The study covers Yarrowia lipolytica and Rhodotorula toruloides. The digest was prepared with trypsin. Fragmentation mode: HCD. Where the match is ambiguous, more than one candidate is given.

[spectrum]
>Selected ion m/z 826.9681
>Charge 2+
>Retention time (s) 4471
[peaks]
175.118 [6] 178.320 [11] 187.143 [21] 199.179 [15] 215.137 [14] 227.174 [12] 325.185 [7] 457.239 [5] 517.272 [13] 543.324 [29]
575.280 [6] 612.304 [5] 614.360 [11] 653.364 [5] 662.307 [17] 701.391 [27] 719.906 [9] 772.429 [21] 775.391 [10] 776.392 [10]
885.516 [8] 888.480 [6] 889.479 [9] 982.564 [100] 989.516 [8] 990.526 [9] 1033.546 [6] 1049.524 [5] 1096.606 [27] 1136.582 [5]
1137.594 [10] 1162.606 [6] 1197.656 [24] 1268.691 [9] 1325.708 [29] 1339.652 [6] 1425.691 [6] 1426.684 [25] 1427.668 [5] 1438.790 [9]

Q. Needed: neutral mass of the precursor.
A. 1651.922 Da, where the mass equals 2 times (m/z − 1.00728).

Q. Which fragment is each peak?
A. {"y1": 175.118, "y5": 543.324, "y6": 614.360, "y7": 701.391, "y8": 772.429, "y9": 885.516, "y10": 982.564, "y11": 1096.606, "y12": 1197.656, "y13": 1268.691, "y14": 1325.708, "y15": 1438.790, "y15^2": 719.906, "b2": 215.137, "b7-18": 653.364, "a2": 187.143, "IL-28 internal": 199.179, "IL internal": 227.174, "NPL internal": 325.185}

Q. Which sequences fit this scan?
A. TILGATNPLASAPGTIR (very strong)

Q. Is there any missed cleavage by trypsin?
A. No missed sites.

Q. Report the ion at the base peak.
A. The ion y10 gives the peak at m/z 982.564; it corresponds to the last 10 residues (PLASAPGTIR), charge 1+.

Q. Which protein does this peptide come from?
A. Nucleoside diphosphate kinase (RHTO0S_15e00298g, A0A061BCH9, Rhodotorula toruloides), residues 86 to 102; number of other genes with the same peptide: 2.

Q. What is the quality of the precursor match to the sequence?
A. Referenced to the computed m/z of 826.9701, the error is -2.5 ppm.